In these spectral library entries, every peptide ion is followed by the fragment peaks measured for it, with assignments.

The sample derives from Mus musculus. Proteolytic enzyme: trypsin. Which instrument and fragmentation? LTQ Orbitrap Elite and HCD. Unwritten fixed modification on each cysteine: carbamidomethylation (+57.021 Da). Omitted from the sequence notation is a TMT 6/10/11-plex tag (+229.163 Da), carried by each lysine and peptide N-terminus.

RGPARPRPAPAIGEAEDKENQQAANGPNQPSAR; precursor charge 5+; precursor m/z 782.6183
101.071 30 imm. Q
102.055 10 imm. E
175.119 19 y1+
212.104 12 PN internal
230.171 27 cleaved tag
243.110 9 NQ internal
333.189 11 y3+
340.162 10 PNQ internal
385.202 14 y7++
386.272 9 b1+
413.215 18 y4-NH3+
430.241 100 y4+
452.944 9 b11+++
453.279 10 b11+++ M+1
481.307 14
509.647 11 b13+++
541.273 11 y5-NH3+
543.329 17
552.661 40 b14+++
558.299 20 y5+
576.339 20 b15+++
615.098 16
615.349 10
619.355 16 b16+++
643.610 13
643.860 18
647.868 10
648.118 15
655.317 10 y6-NH3+
657.698 14 b17+++
670.404 10 b11-NH3++
671.371 15
671.621 14
672.345 28 y6+
675.627 18
675.876 26
678.914 16 b11++
683.313 10
721.964 9
769.397 38 y7+
777.118 13
809.398 9 y8-NH3+
819.799 17 b19+++
819.976 10 b14-NH3++
826.418 70 y8+
828.478 12
828.991 16
852.138 10
857.812 34 b20+++
885.491 10
891.167 16
894.828 9
900.498 18 b21+++
923.428 11 y9-NH3+
933.850 8
937.522 12
937.843 14
940.462 42 y9+
943.186 11 b22+++
951.425 9
986.032 10
1011.499 33 y10+
1082.535 20 y11+
1083.532 23 y18-NH3++
ID confidence: 99%